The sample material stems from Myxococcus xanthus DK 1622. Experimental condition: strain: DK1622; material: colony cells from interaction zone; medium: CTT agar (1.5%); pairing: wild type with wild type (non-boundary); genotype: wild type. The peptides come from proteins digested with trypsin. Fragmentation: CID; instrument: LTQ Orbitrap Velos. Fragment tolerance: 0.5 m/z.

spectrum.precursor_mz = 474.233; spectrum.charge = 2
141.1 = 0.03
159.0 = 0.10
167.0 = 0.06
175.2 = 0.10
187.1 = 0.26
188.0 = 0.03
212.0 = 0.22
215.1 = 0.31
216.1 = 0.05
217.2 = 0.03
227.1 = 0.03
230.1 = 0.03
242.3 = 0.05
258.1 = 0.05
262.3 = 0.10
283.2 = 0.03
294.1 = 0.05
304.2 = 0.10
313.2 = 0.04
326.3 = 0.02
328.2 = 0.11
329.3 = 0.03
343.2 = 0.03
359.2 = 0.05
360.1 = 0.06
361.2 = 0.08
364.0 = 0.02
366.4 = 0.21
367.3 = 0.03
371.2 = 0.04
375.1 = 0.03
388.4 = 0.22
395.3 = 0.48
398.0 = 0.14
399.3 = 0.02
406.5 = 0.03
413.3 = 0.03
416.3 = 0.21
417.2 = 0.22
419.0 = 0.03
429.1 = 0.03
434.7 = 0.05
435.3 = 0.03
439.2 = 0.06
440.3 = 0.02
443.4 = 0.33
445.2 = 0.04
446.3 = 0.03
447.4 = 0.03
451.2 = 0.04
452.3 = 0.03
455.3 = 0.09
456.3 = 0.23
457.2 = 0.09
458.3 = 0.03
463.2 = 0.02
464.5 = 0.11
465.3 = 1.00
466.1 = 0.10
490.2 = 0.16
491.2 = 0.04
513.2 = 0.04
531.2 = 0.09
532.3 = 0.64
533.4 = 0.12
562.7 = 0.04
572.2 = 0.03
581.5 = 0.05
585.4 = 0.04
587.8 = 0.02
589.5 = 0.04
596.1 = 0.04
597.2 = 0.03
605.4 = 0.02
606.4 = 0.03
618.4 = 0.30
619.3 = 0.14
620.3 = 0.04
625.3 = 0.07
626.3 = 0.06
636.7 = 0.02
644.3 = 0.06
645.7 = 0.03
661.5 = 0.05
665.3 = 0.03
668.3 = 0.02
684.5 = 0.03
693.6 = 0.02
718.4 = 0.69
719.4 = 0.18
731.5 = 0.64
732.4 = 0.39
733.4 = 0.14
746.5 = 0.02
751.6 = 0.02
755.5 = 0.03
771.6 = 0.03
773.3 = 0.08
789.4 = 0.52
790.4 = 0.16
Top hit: GTAWDLER (very strong, 99%)
Mods: none
Matched intensity: 44%
Cleavages seen: 6 of 7
Observed mass: 946.451 Da
Order not fixed by the main ion series: G1-T2
Peak labels: 141.1 (b2-H2O+) | 175.2 (y1+) | 212.0 (b3-H2O+) | 230.1 (b3+) | 304.2 (y2+) | 395.3 (y6++) | 399.3 (y3-H2O+) | 416.3 (b4+) | 417.2 (y3+) | 465.3 (p-H2O++) | 513.2 (b5-H2O+) | 531.2 (b5+) | 532.3 (y4+) | 533.4 (y4+ isotope) | 644.3 (b6+) | 718.4 (y5+) | 719.4 (y5+ isotope) | 773.3 (b7+) | 789.4 (y6+) | 790.4 (y6+ isotope)